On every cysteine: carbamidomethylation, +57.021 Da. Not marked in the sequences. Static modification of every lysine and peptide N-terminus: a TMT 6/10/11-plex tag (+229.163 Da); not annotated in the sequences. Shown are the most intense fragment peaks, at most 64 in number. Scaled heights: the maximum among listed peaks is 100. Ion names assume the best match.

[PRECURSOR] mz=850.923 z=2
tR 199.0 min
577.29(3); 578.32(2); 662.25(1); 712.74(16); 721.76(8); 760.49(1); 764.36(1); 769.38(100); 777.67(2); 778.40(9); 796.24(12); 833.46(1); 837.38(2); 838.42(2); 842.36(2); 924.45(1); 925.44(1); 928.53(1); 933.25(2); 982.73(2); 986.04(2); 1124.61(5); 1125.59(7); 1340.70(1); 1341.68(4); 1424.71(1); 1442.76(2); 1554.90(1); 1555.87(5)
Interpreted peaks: 577.29 = y5, 924.45 = b6, 1124.61 = b8, 1340.70 = b10
Peptide candidates:
  SEDYLSSISETIQ (prob. 90%)
Elemental formula: C70[13C]4H118N15[15N]O29
Theoretical neutral mass: 1699.8355 Da
Share of listed intensity explained: 5%
Cleavages seen: 3 of 12
Protein: Alpha-tocopherol transfer protein (Ttpa, P41034)
Protein positions: 266-278
Protein's organism: Rattus norvegicus
Measured neutral mass: 1699.831 Da
Residues the ladder does not order: S1-S6, S7-I8, S9-E10, T11-Q13

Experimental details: Taxonomy: Rattus norvegicus. enzyme=trypsin. Precursors were fragmented using CID; instrument: Orbitrap Fusion Lumos. Expect fragment mass errors of up to 0.5 m/z.